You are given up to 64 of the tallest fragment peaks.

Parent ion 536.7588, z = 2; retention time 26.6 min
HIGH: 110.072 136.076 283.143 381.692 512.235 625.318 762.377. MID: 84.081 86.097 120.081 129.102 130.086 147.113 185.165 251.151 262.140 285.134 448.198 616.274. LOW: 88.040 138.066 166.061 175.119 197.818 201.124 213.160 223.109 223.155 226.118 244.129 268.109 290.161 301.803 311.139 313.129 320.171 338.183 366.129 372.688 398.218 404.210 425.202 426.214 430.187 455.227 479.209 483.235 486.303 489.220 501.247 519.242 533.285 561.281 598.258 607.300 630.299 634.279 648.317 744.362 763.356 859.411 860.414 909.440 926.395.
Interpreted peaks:
y1: 147.113
y2: 262.140
y3: 425.202
y4: 512.235
y5: 625.318
y6: 762.377
y6^2+: 381.692
y7: 909.440
y7^2+: 455.227
b2: 311.139
b3: 448.198
b4: 561.281
b5: 648.317
b7: 926.395
y1-H2O: 129.102
y1-NH3: 130.086
y2-H2O: 244.129
y6-H2O: 744.362
y6-H2O^2+: 372.688
b3-H2O: 430.187
b5-H2O: 630.299
a2: 283.143
a4: 533.285
internal LS: 201.124
internal HL-CO: 223.155
internal HL: 251.151
internal FH: 285.134
internal HLS-H2O: 320.171
internal HLS: 338.183
internal SYD: 366.129
internal FHL: 398.218
internal HLSY: 501.247
imm K-NH3: 84.081
imm L/I: 86.097
imm D: 88.040
imm H: 110.072
imm F: 120.081
imm Y: 136.076
First choice: YFHLSYDK
P(correct): 99%
Alternatives: n/a
Mods: none | Calculated monoisotopic mass: 1071.5025 Da | From protein: alpha-glucosidase (SMACR_08406, A0A8S8ZKS2)

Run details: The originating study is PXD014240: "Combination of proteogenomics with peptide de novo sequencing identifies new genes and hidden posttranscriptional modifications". Sample: Sordaria macrospora. Sample details: strain: R19027 (wild type); genotype: wild type; genome: PRJNA391581; material: mycelium; time: 7 days; medium: BMM liquid medium; method: trypsin digestion, pH 8. Protease for the digest: trypsin.